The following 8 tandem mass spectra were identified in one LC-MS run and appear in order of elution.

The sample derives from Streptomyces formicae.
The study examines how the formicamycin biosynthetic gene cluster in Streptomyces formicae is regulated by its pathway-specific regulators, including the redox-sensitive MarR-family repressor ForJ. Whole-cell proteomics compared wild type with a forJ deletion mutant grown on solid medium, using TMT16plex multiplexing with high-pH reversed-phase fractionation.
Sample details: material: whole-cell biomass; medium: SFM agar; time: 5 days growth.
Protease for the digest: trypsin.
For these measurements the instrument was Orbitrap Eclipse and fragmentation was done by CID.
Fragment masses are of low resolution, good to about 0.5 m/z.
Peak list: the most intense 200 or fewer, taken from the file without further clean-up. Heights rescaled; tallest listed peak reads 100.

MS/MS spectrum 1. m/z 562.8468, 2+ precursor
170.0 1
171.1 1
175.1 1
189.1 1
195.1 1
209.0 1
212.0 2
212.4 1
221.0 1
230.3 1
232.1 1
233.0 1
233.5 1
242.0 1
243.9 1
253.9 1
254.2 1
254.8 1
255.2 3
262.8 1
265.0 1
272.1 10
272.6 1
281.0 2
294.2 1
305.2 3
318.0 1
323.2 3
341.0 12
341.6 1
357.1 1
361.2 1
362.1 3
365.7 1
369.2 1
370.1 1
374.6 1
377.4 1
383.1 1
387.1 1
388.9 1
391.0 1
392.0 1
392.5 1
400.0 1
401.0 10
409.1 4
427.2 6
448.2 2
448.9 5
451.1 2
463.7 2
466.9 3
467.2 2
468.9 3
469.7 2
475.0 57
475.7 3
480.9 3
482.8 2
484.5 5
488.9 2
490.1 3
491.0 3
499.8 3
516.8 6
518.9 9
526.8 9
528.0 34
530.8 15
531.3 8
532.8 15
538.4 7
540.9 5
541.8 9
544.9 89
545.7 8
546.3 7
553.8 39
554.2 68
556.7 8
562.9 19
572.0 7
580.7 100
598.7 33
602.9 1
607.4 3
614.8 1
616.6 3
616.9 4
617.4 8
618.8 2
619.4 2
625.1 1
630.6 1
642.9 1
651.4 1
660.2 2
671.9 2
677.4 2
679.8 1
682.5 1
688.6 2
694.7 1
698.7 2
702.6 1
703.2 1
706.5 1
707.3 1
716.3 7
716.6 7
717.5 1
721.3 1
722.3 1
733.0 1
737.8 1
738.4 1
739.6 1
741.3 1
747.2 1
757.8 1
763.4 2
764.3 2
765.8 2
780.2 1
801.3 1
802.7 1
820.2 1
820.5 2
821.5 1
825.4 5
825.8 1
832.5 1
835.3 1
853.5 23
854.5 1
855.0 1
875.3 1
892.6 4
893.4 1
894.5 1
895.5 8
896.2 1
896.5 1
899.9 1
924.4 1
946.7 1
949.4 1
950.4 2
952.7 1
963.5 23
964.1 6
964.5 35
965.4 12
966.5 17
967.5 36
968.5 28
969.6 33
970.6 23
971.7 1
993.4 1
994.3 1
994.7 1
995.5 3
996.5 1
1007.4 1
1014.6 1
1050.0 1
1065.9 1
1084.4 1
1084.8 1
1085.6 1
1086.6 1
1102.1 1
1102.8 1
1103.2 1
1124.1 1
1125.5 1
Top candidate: (tmtpro)-GGVVVHPR
Estimated probability: 99%
Precursor mass error: +0.3 ppm
Ion assignments: y2+ = 272.1, b1+ = 362.1, y3+ = 409.1, precursor-H2O++ = 554.2, y5+ = 607.4, b4+ = 617.4, b5+ = 716.6, b5+ M+1 = 717.5, y7+ = 763.4, b6+ = 853.5, b6+ M+1 = 854.5

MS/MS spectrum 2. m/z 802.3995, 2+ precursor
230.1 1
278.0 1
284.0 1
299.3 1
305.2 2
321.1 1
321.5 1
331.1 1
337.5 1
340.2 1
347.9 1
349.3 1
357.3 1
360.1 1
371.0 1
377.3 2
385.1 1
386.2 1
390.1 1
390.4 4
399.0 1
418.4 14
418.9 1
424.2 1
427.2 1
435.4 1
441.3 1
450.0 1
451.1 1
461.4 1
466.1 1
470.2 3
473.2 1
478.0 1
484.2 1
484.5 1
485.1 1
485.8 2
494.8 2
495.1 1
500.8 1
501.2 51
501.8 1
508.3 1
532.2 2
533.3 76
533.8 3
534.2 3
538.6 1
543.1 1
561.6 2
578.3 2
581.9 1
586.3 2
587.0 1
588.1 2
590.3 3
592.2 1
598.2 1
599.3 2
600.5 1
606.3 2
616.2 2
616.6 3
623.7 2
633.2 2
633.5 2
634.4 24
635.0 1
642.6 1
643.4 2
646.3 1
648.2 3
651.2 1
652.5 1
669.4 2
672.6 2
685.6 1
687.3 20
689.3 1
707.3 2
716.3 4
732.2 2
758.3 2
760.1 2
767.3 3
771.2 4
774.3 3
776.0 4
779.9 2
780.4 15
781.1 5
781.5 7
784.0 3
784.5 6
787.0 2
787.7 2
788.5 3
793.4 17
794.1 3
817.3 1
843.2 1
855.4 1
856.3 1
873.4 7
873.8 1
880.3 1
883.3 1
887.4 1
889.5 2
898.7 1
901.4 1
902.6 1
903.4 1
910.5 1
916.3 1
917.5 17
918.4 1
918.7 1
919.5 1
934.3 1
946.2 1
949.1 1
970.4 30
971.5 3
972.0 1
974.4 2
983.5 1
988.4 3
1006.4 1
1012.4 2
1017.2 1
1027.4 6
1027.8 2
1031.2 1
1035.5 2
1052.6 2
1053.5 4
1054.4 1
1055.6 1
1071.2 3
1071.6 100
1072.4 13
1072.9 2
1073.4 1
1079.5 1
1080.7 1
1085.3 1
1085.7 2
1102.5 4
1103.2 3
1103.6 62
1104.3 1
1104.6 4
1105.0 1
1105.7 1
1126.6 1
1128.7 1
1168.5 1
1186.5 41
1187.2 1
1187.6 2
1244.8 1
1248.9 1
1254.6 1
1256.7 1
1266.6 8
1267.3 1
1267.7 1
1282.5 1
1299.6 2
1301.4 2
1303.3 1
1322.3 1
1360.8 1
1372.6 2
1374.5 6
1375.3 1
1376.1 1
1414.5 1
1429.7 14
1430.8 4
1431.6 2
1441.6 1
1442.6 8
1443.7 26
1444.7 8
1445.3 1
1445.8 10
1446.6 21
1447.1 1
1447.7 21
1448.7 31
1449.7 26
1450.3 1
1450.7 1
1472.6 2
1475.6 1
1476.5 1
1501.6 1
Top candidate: (tmtpro)-IDTPGEADYYR
Estimated probability: 99%
Precursor mass error: -0.4 ppm
Ion assignments: a1+ = 390.4, b1+ = 418.4, y3+ = 501.2, b2+ = 533.3, b3+ = 634.4, y5+ = 687.3, b5+ = 788.5, precursor-H2O++ = 793.4, y7+ = 873.4, b6+ = 917.5, b6+ M+1 = 918.4, y8+ = 970.4, b7+ = 988.4, y9-H2O+ = 1053.5, y9-H2O+ M+1 = 1054.4, y9+ = 1071.6, y9+ M+1 = 1072.4, b8+ = 1103.6, y10+ = 1186.5, b9+ = 1266.6, b10+ = 1429.7, b10+ M+1 = 1430.8

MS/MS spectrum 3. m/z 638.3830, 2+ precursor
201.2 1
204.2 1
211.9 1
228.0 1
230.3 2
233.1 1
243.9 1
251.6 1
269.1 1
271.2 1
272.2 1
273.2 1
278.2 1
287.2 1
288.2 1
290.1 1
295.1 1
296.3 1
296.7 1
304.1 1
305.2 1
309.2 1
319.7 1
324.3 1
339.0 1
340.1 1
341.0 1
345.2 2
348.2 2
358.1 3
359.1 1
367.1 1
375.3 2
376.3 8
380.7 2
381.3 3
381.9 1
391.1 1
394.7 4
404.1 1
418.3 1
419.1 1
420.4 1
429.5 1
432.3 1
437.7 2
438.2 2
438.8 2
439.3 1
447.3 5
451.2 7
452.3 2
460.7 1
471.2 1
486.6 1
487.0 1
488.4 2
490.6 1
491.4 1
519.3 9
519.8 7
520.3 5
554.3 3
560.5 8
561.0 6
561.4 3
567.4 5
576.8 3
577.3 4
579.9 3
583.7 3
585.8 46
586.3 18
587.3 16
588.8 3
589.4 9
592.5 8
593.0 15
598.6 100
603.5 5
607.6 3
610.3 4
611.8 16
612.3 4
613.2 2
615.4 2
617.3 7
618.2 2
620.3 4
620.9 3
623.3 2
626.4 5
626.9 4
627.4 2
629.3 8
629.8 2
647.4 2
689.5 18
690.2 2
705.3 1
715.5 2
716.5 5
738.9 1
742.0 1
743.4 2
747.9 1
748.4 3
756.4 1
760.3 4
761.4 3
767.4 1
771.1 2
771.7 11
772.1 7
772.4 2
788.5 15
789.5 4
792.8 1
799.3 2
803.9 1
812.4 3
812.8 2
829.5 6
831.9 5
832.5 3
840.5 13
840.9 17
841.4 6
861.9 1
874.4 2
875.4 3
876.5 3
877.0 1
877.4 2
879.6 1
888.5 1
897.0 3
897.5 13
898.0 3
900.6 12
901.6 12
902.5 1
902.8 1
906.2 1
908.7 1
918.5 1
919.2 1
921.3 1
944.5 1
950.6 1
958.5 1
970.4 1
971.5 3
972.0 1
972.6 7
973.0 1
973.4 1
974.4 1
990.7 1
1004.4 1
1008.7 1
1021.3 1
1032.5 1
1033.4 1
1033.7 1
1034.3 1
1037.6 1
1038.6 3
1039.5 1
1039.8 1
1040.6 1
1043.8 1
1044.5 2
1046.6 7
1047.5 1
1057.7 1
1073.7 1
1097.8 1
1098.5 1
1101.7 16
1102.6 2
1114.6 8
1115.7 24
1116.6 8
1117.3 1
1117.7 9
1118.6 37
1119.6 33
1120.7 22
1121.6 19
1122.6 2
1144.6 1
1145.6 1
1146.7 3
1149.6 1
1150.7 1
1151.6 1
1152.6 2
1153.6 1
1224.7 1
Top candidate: (tmtpro)-AALEVIAER
Estimated probability: 99%
Precursor mass error: -0.3 ppm
Ion assignments: y3+ = 375.3, b1+ = 376.3, b2+ = 447.3, y4+ = 488.4, b3+ = 560.5, precursor-H2O++ = 629.3, b4+ = 689.5, y6+ = 716.5, b5+ = 788.5, b5+ M+1 = 789.5, y7+ = 829.5, y8+ = 900.6, b6+ = 901.6, b6+ M+1 = 902.5, b7+ = 972.6, b8+ = 1101.7, b8+ M+1 = 1102.6

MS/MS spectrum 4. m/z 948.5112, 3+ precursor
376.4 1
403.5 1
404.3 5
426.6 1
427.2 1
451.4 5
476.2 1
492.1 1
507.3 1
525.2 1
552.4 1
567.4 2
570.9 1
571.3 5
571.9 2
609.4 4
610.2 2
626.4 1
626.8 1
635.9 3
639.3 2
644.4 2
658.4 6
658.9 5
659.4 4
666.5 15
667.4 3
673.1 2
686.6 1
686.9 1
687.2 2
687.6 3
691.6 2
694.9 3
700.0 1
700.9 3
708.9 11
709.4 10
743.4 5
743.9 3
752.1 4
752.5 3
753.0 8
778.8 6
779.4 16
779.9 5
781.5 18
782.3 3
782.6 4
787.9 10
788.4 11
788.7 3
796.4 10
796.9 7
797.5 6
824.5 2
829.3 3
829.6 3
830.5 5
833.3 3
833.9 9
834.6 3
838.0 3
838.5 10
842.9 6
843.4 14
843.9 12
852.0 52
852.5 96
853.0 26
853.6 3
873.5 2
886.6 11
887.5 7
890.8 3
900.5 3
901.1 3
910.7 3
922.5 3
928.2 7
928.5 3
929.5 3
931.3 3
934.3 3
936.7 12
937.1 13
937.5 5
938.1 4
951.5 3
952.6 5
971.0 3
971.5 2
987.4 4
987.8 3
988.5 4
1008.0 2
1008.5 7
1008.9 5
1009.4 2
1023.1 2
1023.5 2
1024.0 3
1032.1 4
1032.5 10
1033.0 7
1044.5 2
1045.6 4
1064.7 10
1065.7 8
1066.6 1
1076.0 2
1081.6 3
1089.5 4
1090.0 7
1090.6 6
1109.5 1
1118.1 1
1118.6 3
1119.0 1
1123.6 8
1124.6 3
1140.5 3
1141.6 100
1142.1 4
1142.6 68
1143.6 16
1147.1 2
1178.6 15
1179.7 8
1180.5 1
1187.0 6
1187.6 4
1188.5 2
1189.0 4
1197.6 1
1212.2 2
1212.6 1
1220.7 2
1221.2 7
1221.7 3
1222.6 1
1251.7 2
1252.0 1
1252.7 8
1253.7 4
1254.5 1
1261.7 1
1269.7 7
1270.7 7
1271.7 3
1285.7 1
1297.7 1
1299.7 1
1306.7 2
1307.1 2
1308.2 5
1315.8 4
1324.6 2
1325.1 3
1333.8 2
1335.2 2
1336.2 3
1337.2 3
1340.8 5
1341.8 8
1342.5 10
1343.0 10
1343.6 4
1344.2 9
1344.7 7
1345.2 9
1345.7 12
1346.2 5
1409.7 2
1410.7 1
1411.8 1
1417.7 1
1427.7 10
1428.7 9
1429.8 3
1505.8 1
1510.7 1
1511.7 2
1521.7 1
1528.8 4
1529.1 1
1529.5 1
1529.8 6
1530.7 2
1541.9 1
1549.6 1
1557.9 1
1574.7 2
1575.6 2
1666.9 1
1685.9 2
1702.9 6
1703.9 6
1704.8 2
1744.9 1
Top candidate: (tmtpro)-VYVDAVINHTSAQPGTGYGGTK(tmtpro)
Estimated probability: 99%
Precursor mass error: +0.3 ppm
Ion assignments: b1+ = 404.3, y1+ = 451.4, b2+ = 567.4, y3+ = 609.4, y3+ M+1 = 610.2, y4+ or b3+ = 666.5, b10++ = 708.9, b11++ = 752.5, b4+ = 781.5, b4+ M+1 = 782.3, b12++ = 788.4, y5+ = 829.6, y14++ = 833.9, b13-NH3++ or b13-H2O++ = 843.4, b13++ = 852.0, b5+ = 852.5, y6+ = 886.6, y6+ M+1 = 887.5, b6+ = 951.5, y18++ = 1032.5, y8+ = 1044.5, b7+ = 1064.7, b7+ M+1 = 1065.7, y9-H2O+ = 1123.6, y9+ = 1141.6, b8+ = 1178.6, b8+ M+1 = 1179.7, y21++ = 1220.7, y10-NH3+ = 1252.7, y10-NH3+ M+1 = 1253.7, y10+ = 1269.7, b9+ = 1315.8, y11+ = 1340.8, y12+ = 1427.7, y12+ M+1 = 1428.7, y13+ = 1528.8, b13+ = 1702.9, b13+ M+1 = 1703.9

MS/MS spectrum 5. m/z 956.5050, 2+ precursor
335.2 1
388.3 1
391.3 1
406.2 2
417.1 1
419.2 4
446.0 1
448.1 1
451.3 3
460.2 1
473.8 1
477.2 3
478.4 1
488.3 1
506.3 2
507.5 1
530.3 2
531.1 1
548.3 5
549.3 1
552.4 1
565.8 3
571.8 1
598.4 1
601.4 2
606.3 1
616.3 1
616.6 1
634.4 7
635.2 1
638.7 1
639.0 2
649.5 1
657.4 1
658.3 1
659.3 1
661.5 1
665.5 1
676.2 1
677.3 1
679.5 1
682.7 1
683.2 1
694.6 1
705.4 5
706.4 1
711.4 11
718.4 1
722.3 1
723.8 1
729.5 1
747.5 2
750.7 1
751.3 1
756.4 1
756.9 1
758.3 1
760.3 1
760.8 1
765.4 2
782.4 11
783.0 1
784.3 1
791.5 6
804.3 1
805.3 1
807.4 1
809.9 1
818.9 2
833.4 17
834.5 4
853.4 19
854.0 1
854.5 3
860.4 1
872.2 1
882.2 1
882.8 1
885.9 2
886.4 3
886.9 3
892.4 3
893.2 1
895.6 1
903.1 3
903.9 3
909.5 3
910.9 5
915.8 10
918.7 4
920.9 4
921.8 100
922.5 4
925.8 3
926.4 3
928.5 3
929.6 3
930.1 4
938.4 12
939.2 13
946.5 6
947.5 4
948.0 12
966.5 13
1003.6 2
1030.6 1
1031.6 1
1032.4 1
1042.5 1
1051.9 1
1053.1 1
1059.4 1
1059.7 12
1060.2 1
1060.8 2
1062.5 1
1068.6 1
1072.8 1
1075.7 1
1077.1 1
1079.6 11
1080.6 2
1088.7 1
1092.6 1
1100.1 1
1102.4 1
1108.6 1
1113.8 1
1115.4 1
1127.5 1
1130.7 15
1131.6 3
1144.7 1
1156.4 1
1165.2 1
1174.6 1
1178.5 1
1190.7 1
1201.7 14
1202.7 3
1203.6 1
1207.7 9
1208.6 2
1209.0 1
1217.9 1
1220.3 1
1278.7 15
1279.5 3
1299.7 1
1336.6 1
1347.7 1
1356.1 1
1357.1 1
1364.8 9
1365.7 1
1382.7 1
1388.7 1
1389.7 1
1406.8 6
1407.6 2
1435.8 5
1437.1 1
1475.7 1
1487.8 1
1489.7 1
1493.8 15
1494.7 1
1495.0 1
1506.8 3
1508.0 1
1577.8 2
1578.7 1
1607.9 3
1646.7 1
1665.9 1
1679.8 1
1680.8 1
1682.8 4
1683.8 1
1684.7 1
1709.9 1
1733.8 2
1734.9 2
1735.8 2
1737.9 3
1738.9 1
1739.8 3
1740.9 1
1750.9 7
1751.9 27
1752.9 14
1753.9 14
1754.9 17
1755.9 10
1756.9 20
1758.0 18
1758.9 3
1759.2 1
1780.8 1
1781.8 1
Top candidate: (tmtpro)-NSQAQLLAAYAAAC(cam)R
Estimated probability: 99%
Precursor mass error: -0.1 ppm
Ion assignments: b1+ = 419.2, y4+ = 477.2, b2+ = 506.3, y5+ = 548.3, y5+ M+1 = 549.3, b3+ = 634.4, b3+ M+1 = 635.2, b4+ = 705.4, b4+ M+1 = 706.4, y6+ = 711.4, y7+ = 782.4, b5+ = 833.4, b5+ M+1 = 834.5, y8+ = 853.4, a6+ = 918.7, b6-H2O+ = 928.5, b6-NH3+ = 929.6, b6+ = 946.5, b6+ M+1 = 947.5, y9+ = 966.5, b7+ = 1059.7, y10+ = 1079.6, y10+ M+1 = 1080.6, b8+ = 1130.7, b8+ M+1 = 1131.6, b9+ = 1201.7, b9+ M+1 = 1202.7, y11+ = 1207.7, y11+ M+1 = 1208.6, y12+ = 1278.7, y12+ M+1 = 1279.5, b10+ = 1364.8, b10+ M+1 = 1365.7, y13+ = 1406.8, b11+ = 1435.8, y14+ = 1493.8, y14+ M+1 = 1494.7, b12+ = 1506.8, b14+ = 1737.9, b14+ M+1 = 1738.9

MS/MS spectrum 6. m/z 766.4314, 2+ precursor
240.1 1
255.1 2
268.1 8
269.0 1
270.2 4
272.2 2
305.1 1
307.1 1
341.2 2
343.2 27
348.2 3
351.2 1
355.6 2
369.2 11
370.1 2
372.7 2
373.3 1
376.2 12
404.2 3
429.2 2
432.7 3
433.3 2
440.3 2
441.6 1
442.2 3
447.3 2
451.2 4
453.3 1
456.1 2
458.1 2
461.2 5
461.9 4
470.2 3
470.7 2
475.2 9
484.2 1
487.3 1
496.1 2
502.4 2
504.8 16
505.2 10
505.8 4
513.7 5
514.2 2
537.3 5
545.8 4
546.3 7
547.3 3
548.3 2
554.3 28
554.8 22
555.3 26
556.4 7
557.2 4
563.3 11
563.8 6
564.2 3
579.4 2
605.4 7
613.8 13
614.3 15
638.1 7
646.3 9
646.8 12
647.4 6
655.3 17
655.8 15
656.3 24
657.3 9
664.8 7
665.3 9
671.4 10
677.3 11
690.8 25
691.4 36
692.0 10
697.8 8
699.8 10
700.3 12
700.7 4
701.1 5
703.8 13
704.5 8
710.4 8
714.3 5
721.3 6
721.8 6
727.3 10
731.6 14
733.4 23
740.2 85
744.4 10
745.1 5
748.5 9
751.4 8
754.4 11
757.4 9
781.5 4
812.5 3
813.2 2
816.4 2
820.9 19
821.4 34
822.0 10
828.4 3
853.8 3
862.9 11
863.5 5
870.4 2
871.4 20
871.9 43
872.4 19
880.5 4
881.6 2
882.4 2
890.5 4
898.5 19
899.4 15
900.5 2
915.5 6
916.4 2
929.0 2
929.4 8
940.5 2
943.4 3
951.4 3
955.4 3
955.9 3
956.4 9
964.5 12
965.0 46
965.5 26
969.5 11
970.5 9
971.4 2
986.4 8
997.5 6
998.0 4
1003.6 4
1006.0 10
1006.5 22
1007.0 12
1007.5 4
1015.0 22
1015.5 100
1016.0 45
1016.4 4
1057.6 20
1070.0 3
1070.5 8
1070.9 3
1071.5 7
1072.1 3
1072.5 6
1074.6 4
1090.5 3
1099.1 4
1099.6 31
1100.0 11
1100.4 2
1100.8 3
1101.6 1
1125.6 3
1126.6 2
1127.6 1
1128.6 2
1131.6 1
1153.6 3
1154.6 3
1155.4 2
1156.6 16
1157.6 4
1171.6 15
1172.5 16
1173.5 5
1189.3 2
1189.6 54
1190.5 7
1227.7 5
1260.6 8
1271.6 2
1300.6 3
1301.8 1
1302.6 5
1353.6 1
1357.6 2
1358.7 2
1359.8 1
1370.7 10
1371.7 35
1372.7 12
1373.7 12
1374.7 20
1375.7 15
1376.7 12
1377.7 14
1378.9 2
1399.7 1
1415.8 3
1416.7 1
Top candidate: (tmtpro)-AVAASWLADAPR
Estimated probability: 90%
Precursor mass error: +0.2 ppm
Ion assignments: y3+ = 343.2, a1+ = 348.2, b1+ = 376.2, y4-H2O+ = 440.3, b2+ = 475.2, b3+ = 546.3, b3+ M+1 = 547.3, b5+ = 704.5, precursor-H2O++ = 757.4, y7+ = 828.4, b6+ = 890.5, y8-NH3+ = 898.5, y8+ = 915.5, y8+ M+1 = 916.4, y9-NH3+ = 969.5, y9+ = 986.4, b7+ = 1003.6, y10+ = 1057.6, b8+ = 1074.6, y11+ = 1156.6, y11+ M+1 = 1157.6, b9-H2O+ = 1171.6, b9+ = 1189.6, b9+ M+1 = 1190.5, b10+ = 1260.6

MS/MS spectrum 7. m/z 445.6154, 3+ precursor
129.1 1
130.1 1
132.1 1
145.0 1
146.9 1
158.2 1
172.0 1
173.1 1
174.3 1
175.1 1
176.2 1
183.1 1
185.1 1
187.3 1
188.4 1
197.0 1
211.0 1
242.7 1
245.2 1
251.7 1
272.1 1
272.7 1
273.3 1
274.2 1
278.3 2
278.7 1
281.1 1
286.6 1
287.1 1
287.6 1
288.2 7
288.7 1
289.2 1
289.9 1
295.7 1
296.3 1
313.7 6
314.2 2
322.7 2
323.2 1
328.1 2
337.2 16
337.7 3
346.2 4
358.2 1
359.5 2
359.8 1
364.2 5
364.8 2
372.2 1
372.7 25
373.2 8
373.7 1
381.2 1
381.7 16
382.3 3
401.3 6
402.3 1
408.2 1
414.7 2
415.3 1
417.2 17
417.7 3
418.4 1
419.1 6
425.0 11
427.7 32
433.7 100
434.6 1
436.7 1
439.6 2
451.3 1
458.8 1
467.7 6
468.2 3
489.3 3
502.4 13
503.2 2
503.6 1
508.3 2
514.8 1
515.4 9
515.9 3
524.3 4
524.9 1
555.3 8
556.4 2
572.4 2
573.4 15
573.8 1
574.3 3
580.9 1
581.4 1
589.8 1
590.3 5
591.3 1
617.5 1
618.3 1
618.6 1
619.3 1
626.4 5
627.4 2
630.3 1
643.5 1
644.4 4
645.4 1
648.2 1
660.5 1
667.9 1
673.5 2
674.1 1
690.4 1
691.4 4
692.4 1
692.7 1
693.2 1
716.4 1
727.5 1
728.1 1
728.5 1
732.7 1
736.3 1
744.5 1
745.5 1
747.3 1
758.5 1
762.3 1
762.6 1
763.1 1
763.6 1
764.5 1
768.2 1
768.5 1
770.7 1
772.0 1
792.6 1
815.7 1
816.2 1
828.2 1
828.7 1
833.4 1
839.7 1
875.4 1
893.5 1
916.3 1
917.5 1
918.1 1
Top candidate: (tmtpro)-LATTAATLLR
Estimated probability: 99%
Precursor mass error: -0.8 ppm
Ion assignments: y2+ = 288.2, y6-H2O++ = 313.7, y7-H2O++ = 364.2, b5-H2O++ = 372.7, y7++ = 373.2, b5++ = 381.7, y3+ = 401.3, y3+ M+1 = 402.3, y8-H2O++ = 414.7, b6++ = 417.2, b7++ = 467.7, b2+ = 489.3, y4+ = 502.4, y4+ M+1 = 503.2, b8-H2O++ = 515.4, b8++ = 524.3, y5-H2O+ = 555.3, y5-H2O+ M+1 = 556.4, y5+ = 573.4, b3+ = 590.3, b3+ M+1 = 591.3, y6-H2O+ = 626.4, y6-H2O+ M+1 = 627.4, y6+ = 644.4, y6+ M+1 = 645.4, b4-H2O+ = 673.5, b4+ = 691.4, b4+ M+1 = 692.4

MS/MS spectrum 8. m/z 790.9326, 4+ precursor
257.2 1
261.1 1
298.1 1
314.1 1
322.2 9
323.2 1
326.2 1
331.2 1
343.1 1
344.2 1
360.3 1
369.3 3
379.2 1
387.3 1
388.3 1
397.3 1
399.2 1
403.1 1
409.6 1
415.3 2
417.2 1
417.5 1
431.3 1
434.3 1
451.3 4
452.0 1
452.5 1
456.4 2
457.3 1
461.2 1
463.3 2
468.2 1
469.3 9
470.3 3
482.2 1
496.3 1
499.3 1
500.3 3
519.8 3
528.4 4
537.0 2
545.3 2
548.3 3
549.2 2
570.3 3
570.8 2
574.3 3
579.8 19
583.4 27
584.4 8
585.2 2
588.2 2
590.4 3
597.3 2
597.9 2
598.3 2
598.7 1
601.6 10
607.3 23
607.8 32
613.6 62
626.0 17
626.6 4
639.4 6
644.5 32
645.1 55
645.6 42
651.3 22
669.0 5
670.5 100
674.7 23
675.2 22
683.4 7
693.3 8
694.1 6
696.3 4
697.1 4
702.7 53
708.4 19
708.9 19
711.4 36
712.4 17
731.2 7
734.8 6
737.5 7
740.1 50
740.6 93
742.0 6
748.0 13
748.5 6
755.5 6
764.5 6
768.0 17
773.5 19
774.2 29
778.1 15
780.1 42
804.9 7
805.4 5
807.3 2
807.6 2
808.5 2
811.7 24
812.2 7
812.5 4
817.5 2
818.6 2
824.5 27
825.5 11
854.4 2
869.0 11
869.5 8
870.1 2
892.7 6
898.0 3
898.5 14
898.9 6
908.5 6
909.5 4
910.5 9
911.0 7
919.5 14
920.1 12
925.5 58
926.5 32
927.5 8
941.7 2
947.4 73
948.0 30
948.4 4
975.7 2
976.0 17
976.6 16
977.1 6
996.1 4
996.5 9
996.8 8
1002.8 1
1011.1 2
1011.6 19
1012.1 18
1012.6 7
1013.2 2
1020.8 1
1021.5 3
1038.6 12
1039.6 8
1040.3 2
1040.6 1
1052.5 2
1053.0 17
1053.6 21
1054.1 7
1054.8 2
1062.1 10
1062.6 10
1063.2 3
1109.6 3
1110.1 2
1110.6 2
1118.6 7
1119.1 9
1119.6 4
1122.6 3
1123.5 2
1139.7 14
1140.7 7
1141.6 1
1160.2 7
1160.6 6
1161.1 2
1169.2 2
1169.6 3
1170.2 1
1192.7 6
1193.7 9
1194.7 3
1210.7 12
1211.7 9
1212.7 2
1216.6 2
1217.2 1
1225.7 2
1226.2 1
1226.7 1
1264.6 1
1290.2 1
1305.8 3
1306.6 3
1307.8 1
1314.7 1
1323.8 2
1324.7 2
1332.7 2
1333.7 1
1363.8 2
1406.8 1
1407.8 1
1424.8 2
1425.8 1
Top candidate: (tmtpro)-EGVDIK(tmtpro)DENQTLATITLQNFFR
Estimated probability: 99%
Precursor mass error: -1.5 ppm
Ion assignments: y2+ = 322.2, y3-H2O+ = 451.3, y3+ = 469.3, y3+ M+1 = 470.3, y4+ = 583.4, y4+ M+1 = 584.4, b3+ = 590.4, b6++ = 626.0, y5+ = 711.4, y5+ M+1 = 712.4, b8++ = 748.0, y13-H2O++ = 768.0, b5+ = 818.6, y6+ = 824.5, y6+ M+1 = 825.5, b10++ = 869.0, y15++ = 898.5, b11++ = 919.5, y7+ = 925.5, y7+ M+1 = 926.5, b12++ = 976.0, b13++ = 1011.6, y8+ = 1038.6, y8+ M+1 = 1039.6, b14++ = 1062.6, y9+ = 1139.7, y9+ M+1 = 1140.7, y10-H2O+ = 1192.7, y10-NH3+ = 1193.7, y10-NH3+ M+1 = 1194.7, y10+ = 1210.7, y10+ M+1 = 1211.7, y11+ = 1323.8, y11+ M+1 = 1324.7